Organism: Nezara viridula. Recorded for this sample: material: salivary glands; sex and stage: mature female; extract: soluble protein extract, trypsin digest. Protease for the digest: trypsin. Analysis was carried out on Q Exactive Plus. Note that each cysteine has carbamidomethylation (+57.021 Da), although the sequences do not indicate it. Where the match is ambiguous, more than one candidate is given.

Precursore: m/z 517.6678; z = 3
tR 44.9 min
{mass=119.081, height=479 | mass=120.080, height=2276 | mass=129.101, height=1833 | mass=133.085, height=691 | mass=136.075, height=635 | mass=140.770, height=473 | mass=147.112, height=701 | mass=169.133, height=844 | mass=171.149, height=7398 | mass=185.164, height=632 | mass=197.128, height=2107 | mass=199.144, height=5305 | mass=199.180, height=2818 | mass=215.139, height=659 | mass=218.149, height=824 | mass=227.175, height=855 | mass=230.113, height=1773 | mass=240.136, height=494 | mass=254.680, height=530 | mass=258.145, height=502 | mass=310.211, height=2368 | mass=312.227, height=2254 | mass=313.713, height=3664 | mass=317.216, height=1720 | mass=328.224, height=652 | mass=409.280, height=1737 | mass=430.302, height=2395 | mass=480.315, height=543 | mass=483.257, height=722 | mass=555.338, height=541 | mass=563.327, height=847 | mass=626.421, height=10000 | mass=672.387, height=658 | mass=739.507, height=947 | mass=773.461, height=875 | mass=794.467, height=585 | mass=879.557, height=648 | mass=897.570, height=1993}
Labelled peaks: {"147.112": "y1 +K", "218.149": "y2 +A", "317.216": "y3 +V", "430.302": "y4 +I", "626.421": "y6 +PV", "313.713": "y6++", "739.507": "y7 +L", "897.570": "y9 +GT", "199.144": "b2 +VV", "312.227": "b3 +I", "129.101": "y1-H2O", "879.557": "y9-H2O", "555.338": "y11-NH3++", "794.467": "b8-H2O", "171.149": "a2", "169.133": "int(PV-CO)", "197.128": "int(PV)", "199.180": "int(II-CO)", "215.139": "int(IT)", "227.175": "int(II)", "230.113": "int(TQ)", "310.211": "int(LPV)", "328.224": "int(IIT)", "409.280": "int(PVIV)", "480.315": "int(PVIVA)"}
Peptide call: VVIITQGTLPVIVAK
Match probability: 99%
Modifications: none
Intensity explained: 85%
Bond coverage: 9 of 14
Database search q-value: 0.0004
Species: Nezara viridula